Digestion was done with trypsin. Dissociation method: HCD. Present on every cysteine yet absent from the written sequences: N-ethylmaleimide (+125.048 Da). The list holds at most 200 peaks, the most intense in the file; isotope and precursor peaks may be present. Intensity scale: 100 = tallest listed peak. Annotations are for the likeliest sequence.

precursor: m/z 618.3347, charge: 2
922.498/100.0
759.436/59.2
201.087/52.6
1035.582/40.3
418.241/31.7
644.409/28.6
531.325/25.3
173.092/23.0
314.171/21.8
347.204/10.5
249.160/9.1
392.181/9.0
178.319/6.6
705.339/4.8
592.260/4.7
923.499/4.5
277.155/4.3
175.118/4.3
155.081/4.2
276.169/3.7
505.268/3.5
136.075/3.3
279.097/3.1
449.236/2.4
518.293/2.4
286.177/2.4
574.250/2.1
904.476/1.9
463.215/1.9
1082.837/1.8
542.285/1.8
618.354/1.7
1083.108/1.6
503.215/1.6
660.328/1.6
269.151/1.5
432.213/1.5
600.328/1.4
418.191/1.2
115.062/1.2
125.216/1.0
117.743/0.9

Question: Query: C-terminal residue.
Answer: Arginine, written R.

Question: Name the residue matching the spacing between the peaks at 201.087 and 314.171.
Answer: A difference of 113.084 is observed; it matches leucine or isoleucine (L/I), residue mass 113.084.

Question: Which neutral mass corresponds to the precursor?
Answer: The value is 1234.655 Da, the product of (m/z − 1.00728) and 2.

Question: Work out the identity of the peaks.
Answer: 922.498 (y8) | 759.436 (y7) | 201.087 (b2) | 1035.582 (y9) | 418.241 (y4) | 644.409 (y6) | 531.325 (y5) | 173.092 (a2) | 314.171 (b3) | 347.204 (y3) | 249.160 (internal IY-CO) | 392.181 (internal IYD) | 705.339 (b6) | 592.260 (b5) | 923.499 (y8 iso1) | 277.155 (internal IY) | 175.118 (y1) | 276.169 (y2) | 505.268 (internal IYDL) | 136.075 (imm. Y) | 279.097 (internal YD) | 518.293 (y9++) | 286.177 (a3) | 574.250 (b5-H2O)

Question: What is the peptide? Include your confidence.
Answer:
  AEIYDLLAATR	0.99

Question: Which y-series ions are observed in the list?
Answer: y1, y2, y3, y4, y5, y6, y7, y8 and y9.

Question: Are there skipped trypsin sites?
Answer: Missed cleavages: none.